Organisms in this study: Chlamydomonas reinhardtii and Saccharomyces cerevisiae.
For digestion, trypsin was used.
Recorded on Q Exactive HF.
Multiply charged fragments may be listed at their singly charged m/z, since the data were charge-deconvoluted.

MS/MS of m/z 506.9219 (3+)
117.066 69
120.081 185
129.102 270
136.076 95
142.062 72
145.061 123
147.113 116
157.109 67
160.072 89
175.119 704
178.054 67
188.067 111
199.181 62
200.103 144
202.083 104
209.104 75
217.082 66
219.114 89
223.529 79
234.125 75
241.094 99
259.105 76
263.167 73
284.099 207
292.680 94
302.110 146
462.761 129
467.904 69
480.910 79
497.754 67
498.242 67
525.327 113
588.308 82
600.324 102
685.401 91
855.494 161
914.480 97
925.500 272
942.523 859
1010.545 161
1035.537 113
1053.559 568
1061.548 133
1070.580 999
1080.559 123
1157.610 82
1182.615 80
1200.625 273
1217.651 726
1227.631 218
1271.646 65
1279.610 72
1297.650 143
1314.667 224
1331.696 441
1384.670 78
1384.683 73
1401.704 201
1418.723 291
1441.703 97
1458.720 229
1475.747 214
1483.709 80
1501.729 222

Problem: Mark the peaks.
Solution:
ion	m/z
y1+ +R	175.119
y4+ +PPR	525.327
y4++	263.167
y7+ +SSR	855.494
y8+ +S	942.523
y9+ +Q	1070.580
y10+ +F	1217.651
y11+ +N	1331.696
y12+ +S	1418.723
b2+ +(carb)-GS	188.067
b3+ +N	302.110
y1-H2O+	157.109
y8-NH3+	925.500
y8-H2O++	462.761
y9-NH3+	1053.559
y10-NH3+	1200.625
y10-H2O++	600.324
y11-NH3+	1314.667
y12-NH3+	1401.704
b3-H2O+	284.099
a2+	160.072
internal SN	202.083
F immonium	120.081

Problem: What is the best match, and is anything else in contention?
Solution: (carb)-GSNFQSSSRPPRR
Est. probability: 85%
Other candidates: something else - 15%

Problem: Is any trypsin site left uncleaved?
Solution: 1, located after R12.

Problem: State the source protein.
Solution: Eukaryotic translation initiation factor 4B (TIF3, P34167, Saccharomyces cerevisiae), residues 293 to 305.